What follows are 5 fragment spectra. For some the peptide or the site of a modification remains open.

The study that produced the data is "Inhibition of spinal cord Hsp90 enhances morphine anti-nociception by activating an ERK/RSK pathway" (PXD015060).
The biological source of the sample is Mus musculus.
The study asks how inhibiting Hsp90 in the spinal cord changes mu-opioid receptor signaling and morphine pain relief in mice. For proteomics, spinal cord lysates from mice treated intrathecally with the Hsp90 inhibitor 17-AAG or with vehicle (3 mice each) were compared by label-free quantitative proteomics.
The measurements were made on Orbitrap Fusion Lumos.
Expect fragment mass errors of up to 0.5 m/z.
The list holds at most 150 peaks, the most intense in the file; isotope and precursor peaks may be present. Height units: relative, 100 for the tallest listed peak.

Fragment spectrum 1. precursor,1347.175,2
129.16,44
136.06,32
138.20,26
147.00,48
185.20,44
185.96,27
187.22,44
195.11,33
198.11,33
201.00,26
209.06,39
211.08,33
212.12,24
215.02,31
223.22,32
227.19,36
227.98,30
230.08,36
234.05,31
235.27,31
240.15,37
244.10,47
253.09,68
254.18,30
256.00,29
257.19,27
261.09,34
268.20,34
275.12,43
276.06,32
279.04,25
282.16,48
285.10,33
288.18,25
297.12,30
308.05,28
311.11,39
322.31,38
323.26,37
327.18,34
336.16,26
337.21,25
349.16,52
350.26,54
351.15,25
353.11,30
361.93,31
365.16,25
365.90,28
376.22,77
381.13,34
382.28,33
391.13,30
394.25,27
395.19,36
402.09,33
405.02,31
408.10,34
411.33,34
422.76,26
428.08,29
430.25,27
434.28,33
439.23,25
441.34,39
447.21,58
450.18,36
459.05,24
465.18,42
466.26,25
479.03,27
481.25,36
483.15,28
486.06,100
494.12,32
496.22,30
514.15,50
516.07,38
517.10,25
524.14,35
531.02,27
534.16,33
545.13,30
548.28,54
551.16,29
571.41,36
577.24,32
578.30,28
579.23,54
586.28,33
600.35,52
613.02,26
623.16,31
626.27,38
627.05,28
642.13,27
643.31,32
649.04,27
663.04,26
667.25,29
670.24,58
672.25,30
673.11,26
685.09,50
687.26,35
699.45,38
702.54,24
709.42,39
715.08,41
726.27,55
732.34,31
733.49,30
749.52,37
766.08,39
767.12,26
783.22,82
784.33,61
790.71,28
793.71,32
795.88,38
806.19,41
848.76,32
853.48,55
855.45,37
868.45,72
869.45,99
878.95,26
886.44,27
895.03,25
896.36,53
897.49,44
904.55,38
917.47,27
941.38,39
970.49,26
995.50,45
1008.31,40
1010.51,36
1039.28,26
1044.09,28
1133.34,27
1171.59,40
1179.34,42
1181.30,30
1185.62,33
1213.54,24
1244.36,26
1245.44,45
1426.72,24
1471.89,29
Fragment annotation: nothing assigned
Top hit: none found

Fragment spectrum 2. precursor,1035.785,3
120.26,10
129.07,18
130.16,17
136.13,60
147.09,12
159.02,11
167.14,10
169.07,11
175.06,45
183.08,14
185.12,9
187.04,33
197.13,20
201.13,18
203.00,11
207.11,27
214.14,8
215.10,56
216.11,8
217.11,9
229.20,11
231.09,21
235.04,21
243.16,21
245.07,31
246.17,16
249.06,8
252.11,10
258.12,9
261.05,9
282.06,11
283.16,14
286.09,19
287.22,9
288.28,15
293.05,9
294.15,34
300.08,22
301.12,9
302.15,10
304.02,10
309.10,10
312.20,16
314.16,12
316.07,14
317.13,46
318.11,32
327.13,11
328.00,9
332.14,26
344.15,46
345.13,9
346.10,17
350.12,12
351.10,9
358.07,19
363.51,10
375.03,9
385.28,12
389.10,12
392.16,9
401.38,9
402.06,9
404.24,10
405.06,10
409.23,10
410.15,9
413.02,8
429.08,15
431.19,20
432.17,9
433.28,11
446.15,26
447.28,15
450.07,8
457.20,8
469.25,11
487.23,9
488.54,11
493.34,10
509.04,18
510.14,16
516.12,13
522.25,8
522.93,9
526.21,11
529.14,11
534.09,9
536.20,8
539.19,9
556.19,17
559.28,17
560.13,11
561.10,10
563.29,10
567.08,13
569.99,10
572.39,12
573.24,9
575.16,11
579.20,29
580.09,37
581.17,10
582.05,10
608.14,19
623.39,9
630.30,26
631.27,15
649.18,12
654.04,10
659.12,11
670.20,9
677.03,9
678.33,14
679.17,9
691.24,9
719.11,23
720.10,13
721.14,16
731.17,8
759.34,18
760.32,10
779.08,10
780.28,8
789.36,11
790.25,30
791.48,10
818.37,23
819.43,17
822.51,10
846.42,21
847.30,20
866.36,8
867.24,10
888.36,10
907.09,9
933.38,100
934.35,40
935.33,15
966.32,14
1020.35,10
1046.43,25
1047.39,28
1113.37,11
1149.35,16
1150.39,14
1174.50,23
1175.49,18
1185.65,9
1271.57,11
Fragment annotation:
- y1 +R, 175.06
- y3 +AA, 317.13
- y4 +E, 446.15
- y5 +L, 559.28
- y6 +A, 630.30
- y7 +E, 759.34
- y8 +S, 846.42
- y9 +S, 933.38
- y10 +L, 1046.43
- y11 +Q, 1174.50
- b2 +VD, 215.10
- b3 +E, 344.15
- b16 2+, 966.32
- y3-NH3, 300.08
- a2, 187.04
- a3, 316.07
- imm Y, 136.13
- y7 M+1, 760.32
- y9 M+1, 934.35
- y11 M+1, 1175.49
Top hit: VDEFPLCGHMVS[Phospho]DEYEQLSSEALEAAR, probability 95%

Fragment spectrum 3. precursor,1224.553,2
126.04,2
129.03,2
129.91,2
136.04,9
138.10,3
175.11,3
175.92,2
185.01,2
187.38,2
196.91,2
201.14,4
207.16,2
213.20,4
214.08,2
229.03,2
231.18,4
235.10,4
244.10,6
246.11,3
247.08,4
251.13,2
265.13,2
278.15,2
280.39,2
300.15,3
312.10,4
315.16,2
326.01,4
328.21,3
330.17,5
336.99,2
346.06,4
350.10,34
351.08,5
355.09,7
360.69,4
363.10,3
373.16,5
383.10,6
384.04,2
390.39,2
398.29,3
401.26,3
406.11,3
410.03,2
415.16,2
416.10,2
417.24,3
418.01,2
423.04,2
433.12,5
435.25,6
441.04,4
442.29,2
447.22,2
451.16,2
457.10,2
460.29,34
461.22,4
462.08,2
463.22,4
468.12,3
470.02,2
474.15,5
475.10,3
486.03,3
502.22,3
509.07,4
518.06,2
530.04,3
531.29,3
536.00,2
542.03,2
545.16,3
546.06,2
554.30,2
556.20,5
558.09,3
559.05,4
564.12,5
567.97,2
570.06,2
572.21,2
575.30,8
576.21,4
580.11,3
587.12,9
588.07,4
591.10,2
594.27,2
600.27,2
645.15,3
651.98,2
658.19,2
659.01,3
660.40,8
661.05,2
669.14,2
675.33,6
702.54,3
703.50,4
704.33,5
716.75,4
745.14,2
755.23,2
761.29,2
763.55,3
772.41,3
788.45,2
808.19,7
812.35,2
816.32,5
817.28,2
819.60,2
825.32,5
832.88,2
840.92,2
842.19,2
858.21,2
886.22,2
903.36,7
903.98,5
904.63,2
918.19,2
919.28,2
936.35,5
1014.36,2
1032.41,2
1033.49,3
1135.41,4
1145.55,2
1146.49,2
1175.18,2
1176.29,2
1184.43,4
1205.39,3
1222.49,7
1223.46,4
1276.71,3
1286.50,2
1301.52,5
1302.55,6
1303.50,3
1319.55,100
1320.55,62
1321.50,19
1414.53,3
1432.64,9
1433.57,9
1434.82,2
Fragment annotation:
- y1 +R, 175.11
- y2 +A, 246.11
- y4 +TI, 460.29
- y5 +D, 575.30
- y7 +LK, 816.32
- y8 +S, 903.36
- y10 +CE, 1135.41
- y11 +S, 1222.49
- y12 +P, 1319.55
- y13 +L, 1432.64
- b2 +YA, 235.10
- b3 +D, 350.10
- b4 +L, 463.22
- y2-NH3, 229.03
- y12-H2O, 1301.52
- y12-NH3, 1302.55
- b6-H3PO4, 675.33
- b6-H2O, 755.23
- b8-H3PO4, 918.19
- a6, 745.14
- b3 M+1, 351.08
- y4 M+1, 461.22
- y5 M+1, 576.21
- y7 M+1, 817.28
- y11 M+1, 1223.46
- y12-NH3 M+1, 1303.50
- y12 M+1, 1320.55
- y13 M+1, 1433.57
Top hit: YADLT[Phospho]EDQLPSCESLKDTIAR, probability 98%

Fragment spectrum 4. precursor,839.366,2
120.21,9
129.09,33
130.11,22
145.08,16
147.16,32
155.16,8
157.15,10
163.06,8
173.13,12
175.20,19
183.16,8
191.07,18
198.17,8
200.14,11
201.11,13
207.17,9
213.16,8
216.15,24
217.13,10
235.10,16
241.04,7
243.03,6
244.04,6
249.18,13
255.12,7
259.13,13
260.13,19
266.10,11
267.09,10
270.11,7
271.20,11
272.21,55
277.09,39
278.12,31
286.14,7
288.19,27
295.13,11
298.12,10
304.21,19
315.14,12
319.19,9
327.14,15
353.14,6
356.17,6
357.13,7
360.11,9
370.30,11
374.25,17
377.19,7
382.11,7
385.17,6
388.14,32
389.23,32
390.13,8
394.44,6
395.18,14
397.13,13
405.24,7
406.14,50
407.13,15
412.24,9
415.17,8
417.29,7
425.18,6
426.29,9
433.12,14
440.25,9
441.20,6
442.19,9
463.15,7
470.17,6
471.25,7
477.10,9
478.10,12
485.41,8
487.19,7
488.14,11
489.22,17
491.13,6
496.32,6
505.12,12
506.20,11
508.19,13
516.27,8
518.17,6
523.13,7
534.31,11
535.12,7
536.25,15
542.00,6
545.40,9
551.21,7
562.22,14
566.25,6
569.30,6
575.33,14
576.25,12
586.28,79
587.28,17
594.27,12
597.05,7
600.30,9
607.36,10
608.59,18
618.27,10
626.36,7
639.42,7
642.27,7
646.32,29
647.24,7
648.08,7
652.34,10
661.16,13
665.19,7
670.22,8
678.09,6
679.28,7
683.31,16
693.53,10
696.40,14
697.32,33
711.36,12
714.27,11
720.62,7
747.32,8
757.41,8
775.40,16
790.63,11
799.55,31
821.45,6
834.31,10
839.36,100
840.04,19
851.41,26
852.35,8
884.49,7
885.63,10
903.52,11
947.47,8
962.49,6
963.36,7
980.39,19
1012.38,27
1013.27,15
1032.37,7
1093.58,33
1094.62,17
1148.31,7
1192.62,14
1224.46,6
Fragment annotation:
- y1 +K, 147.16
- y2 +I, 260.13
- y3 +N, 374.25
- y4 +D, 489.22
- y5 +P, 586.28
- y6 +Q, 714.27
- y7 +H, 851.41
- y8 +E, 980.39
- y8 2+, 491.13
- y9 +L, 1093.58
- y10 +V, 1192.62
- y1-H2O, 129.09
- y3-H2O, 356.17
- y4-H2O, 471.25
- y5-NH3, 569.30
- y6-NH3, 697.32
- y8-H2O, 962.49
- b4-H3PO4, 388.14
- b5-H3PO4, 487.19
- b6-H3PO4, 600.30
- a2, 243.03
- a6, 670.22
- y5 M+1, 587.28
- y7 M+1, 852.35
- y9 M+1, 1094.62
Top hit: S[Phospho]CSQVLEHQPDNIK, probability 65%; alternatively SCS[Phospho]QVLEHQPDNIK, probability 35%

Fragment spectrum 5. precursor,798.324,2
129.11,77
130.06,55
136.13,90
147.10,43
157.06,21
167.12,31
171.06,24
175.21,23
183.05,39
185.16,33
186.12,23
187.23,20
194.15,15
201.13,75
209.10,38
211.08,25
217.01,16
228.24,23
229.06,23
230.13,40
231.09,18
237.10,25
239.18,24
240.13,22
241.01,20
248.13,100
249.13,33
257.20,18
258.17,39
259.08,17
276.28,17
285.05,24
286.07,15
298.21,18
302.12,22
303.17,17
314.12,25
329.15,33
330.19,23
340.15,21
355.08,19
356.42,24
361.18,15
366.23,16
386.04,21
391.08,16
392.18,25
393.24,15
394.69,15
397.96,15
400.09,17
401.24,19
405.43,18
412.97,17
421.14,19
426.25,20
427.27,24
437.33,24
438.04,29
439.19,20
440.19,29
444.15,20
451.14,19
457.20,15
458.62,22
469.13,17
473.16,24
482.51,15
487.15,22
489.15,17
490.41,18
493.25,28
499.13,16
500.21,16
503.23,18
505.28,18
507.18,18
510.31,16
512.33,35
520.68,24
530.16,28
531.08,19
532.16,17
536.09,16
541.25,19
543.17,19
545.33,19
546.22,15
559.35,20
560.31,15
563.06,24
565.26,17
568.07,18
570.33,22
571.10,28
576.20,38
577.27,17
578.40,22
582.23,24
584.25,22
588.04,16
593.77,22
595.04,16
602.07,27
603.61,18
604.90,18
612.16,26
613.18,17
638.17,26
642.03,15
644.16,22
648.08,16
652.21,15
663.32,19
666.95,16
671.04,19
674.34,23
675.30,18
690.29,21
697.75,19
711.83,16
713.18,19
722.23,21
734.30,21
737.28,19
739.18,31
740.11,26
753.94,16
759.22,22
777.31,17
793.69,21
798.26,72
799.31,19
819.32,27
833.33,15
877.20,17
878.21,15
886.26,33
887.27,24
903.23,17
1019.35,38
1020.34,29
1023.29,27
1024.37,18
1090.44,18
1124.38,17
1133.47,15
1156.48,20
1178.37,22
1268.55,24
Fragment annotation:
- y1 +K, 147.10
- y2 +T, 248.13
- y6, 638.17
- y7 +T, 739.18
- y8 +F, 886.26
- y9 +H, 1023.29
- y9 2+, 512.33
- b3 +EVY, 392.18
- y1-H2O, 129.11
- b2-H2O, 211.08
- b5-H3PO4, 612.16
- b6-H3PO4, 759.22
- a2, 201.13
- imm Y, 136.13
- y8 M+1, 887.27
- y9 M+1, 1024.37
Top hit: EVYT[Phospho]HFTCATDTK, probability 95%